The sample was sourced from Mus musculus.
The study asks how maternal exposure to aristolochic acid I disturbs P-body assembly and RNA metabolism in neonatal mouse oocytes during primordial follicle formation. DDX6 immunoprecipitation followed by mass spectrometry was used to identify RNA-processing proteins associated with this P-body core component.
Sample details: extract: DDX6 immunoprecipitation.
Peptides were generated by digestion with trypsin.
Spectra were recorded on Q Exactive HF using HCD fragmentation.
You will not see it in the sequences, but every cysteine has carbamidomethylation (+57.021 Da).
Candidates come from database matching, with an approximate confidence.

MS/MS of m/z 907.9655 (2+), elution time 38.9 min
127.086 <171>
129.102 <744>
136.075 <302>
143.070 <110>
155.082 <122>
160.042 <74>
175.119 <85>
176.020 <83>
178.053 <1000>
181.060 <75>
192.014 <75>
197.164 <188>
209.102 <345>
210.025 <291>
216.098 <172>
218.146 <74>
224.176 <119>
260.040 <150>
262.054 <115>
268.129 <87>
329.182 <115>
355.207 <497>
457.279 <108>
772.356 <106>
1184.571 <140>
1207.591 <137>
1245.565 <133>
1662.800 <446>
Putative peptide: KISQLGYSCFYIHAK
Confidence in the match: 90%
Calculated mass: 1813.9185 Da
Share of listed intensity explained: 37%
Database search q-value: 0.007
Measured neutral mass: 1813.916 Da
Peak labels: y1-H2O (129.102) | y3 (355.207) | imm(Y) (136.075) | b10 (1184.571) | y10 (1245.565) | b2-H2O (224.176) | int(ISQ) (329.182) | b4 (457.279) | y2 (218.146)